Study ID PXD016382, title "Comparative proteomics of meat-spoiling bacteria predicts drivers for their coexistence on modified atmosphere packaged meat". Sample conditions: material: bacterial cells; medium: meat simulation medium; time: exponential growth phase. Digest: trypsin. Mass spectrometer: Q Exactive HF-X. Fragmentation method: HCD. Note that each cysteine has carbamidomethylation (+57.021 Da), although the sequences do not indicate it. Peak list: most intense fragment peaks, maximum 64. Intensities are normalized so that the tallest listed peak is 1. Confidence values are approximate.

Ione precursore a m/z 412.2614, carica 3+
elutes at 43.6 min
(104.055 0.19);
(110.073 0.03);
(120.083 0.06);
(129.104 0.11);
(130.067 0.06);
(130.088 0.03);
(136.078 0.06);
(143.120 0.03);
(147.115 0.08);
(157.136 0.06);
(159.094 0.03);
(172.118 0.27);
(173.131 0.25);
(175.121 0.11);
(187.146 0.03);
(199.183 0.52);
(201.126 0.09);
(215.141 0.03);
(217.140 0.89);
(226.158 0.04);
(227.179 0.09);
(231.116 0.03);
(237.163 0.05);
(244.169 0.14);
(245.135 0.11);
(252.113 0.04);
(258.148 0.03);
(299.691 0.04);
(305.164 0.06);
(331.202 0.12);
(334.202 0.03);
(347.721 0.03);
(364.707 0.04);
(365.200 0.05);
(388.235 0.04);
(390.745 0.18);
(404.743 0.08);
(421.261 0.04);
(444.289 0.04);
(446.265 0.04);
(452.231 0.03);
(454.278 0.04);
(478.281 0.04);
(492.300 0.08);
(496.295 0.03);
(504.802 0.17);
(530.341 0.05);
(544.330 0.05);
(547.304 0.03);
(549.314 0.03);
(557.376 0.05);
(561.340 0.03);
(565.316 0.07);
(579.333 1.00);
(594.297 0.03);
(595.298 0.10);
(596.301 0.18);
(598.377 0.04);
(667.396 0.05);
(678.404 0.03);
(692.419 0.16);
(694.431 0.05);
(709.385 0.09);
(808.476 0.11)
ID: LITVNHLISPK
How sure: 0.99
Modified residues: none
Formula: C57H99N15O15
Theoretical neutral mass: 1233.7445 Da
Intensity explained: 29%
Cleavages seen: 10 of 10
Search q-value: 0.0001
Protein match: DapH/DapD/GlmU-related protein (RAK27_00585, A0AAW9JL79)
Measured neutral mass: 1233.762 Da
Interpreted peaks:
(104.055 0.19) none;
(110.073 0.03) H immonium;
(120.083 0.06) none;
(129.104 0.11) y1-H2O;
(130.067 0.06) none;
(130.088 0.03) y1-NH3;
(136.078 0.06) none;
(143.120 0.03) none;
(147.115 0.08) y1;
(157.136 0.06) none;
(159.094 0.03) none;
(172.118 0.27) none;
(173.131 0.25) none;
(175.121 0.11) none;
(187.146 0.03) none;
(199.183 0.52) a2;
(201.126 0.09) none;
(215.141 0.03) none;
(217.140 0.89) none;
(226.158 0.04) y2-H2O;
(227.179 0.09) b2;
(231.116 0.03) none;
(237.163 0.05) none;
(244.169 0.14) y2;
(245.135 0.11) none;
(252.113 0.04) none;
(258.148 0.03) none;
(299.691 0.04) none;
(305.164 0.06) none;
(331.202 0.12) y3;
(334.202 0.03) none;
(347.721 0.03) y6++;
(364.707 0.04) none;
(365.200 0.05) int. NHL;
(388.235 0.04) none;
(390.745 0.18) none;
(404.743 0.08) y7++;
(421.261 0.04) none;
(444.289 0.04) y4;
(446.265 0.04) none;
(452.231 0.03) int. TVNH;
(454.278 0.04) y8++;
(478.281 0.04) int. NHLI;
(492.300 0.08) none;
(496.295 0.03) y9-NH3++;
(504.802 0.17) y9++;
(530.341 0.05) none;
(544.330 0.05) none;
(547.304 0.03) none;
(549.314 0.03) none;
(557.376 0.05) y5;
(561.340 0.03) y10++;
(565.316 0.07) none;
(579.333 1.00) none;
(594.297 0.03) none;
(595.298 0.10) none;
(596.301 0.18) none;
(598.377 0.04) none;
(667.396 0.05) none;
(678.404 0.03) b6;
(692.419 0.16) none;
(694.431 0.05) y6;
(709.385 0.09) none;
(808.476 0.11) y7